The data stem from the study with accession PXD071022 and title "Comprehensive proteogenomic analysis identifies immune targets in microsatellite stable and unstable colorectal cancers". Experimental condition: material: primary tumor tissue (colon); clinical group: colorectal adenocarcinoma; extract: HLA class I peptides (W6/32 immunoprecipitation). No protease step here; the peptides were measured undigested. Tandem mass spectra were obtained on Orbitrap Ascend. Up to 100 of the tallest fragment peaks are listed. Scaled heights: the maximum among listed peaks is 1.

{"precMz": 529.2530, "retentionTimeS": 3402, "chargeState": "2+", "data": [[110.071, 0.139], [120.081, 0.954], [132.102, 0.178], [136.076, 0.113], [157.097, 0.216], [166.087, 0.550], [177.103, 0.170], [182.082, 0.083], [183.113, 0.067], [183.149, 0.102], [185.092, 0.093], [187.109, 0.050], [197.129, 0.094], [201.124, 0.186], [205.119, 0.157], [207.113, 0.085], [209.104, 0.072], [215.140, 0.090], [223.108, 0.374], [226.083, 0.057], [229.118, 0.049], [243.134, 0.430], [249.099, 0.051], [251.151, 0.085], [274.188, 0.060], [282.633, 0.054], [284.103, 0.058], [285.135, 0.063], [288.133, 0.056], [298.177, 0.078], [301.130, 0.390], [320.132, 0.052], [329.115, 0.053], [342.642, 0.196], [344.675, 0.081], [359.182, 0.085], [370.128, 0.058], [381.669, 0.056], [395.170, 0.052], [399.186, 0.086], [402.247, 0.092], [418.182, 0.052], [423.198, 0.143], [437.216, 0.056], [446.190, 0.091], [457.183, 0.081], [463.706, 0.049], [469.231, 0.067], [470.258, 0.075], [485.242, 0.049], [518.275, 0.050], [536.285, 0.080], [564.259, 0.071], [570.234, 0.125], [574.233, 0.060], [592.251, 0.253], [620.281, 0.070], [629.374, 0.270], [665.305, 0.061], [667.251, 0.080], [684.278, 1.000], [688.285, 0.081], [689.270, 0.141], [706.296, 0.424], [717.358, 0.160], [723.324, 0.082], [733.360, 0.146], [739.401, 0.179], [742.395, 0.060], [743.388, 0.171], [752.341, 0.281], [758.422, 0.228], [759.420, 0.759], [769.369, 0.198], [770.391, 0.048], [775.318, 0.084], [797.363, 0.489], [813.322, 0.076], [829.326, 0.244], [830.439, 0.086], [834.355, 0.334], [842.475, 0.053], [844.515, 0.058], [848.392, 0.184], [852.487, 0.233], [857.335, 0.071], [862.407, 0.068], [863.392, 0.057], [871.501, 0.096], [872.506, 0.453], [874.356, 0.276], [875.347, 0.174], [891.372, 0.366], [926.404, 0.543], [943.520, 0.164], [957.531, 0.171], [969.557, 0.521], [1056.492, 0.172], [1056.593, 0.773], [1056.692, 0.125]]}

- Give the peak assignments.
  [(110.071, "H immonium"), (132.102, "y1"), (243.134, "y2-H2O"), (251.151, "b2"), (342.642, "b6(2+)"), (399.186, "b7(2+)"), (423.198, "b4"), (463.706, "b8(2+)"), (470.258, "y4-H2O"), (570.234, "b5"), (620.281, "b6-CH4SO"), (667.251, "b6-NH3"), (684.278, "b6"), (733.360, "b7-CH4SO"), (769.369, "a7"), (797.363, "b7"), (862.407, "b8-CH4SO"), (926.404, "b8")]

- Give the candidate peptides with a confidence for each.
  IHDGM[Oxidation]NLEL
Estimated confidence: 0.99
Next best: none
Likely also present: SPIENIQRV/2 at m/z 528.30, with b2 185.092, y2 274.188, b3 298.177, y3 402.247, y5 629.374, y6 758.422, y7 871.501